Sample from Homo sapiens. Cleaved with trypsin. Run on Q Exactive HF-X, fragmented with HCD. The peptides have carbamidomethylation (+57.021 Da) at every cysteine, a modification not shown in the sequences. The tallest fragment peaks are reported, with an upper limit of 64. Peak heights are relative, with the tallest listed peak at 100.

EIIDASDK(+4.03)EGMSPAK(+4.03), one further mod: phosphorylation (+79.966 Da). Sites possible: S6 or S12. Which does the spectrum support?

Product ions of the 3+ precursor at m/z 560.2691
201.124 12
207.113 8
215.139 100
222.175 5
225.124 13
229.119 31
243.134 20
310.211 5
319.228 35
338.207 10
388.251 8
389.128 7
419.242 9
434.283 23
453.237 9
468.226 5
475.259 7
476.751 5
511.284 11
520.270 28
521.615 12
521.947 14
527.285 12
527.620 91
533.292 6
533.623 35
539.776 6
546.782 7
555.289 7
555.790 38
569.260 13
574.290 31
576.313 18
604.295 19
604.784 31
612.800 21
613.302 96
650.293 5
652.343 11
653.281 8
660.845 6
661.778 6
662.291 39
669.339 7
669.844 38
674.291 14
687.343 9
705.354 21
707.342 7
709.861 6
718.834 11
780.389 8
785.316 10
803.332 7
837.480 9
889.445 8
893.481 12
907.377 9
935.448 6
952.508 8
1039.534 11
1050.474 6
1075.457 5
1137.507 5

Site = S12; peptide = EIIDASDK(+4.03)EGMS(+79.97)PAK(+4.03). Supporting ion data: y6 at 674.291, y7 at 803.332 and y8 at 935.448. Fit: S12, not S6.

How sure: high
Explained peaks:
222.175 y2
319.228 y3
674.291 y6
803.332 y7
935.448 y8
468.226 y8^2
1050.474 y9
1137.507 y10
569.260 y10^2
604.784 y11^2
662.291 y12^2
718.834 y13^2
243.134 b2
388.251 y4-H3PO4
576.313 y6-H3PO4
705.354 y7-H3PO4
785.316 y7-H2O
837.480 y8-H3PO4
419.242 y8-H3PO4^2
952.508 y9-H3PO4
476.751 y9-H3PO4^2
1039.534 y10-H3PO4
520.270 y10-H3PO4^2
555.790 y11-H3PO4^2
613.302 y12-H3PO4^2
653.281 y12-H2O^2
669.844 y13-H3PO4^2
225.124 b2-H2O
338.207 b3-H2O
453.237 b4-H2O
215.139 a2
201.124 internal ID-CO
229.119 internal ID
389.128 internal DASD